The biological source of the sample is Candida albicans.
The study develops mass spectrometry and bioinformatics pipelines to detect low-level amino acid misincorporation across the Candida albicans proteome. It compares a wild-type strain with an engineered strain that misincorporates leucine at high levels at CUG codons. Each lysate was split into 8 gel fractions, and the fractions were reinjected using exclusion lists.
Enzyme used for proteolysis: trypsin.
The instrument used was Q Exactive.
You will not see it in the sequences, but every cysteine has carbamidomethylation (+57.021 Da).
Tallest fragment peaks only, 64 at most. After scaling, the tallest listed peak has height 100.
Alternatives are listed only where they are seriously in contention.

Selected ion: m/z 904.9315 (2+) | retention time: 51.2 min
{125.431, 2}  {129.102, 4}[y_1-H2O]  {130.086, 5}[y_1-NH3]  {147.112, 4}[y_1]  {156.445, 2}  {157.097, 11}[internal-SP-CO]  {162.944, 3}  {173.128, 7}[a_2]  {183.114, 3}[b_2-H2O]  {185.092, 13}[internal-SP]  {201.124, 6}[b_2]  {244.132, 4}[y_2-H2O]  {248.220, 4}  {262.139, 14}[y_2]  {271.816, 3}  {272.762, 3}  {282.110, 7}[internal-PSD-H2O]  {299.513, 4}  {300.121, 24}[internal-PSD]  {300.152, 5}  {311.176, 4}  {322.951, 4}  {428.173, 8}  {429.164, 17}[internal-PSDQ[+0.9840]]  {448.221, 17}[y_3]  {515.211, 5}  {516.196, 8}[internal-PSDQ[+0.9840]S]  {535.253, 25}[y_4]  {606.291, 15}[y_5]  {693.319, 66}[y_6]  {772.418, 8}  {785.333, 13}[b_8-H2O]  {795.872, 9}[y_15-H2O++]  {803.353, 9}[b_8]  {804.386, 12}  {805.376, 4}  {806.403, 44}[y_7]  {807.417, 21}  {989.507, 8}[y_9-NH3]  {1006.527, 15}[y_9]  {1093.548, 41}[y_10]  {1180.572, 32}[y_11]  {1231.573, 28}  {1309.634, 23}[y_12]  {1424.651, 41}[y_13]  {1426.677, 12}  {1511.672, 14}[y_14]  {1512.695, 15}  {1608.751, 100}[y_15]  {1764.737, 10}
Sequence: ISPSDQ[+0.9840]SSTVISASWDK
Posterior probability: 99%
Molecular formula: C77H121N19O31; Theoretical neutral mass: 1807.8476 Da; Explained intensity: 79%; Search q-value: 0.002; From protein: Small ribosomal subunit protein RACK1 (ASC1, P83774); Protein positions: 157-173; Species: Candida albicans; Observed mass: 1807.848 Da; Order not shown by the fragments: I1-S2, T9-V10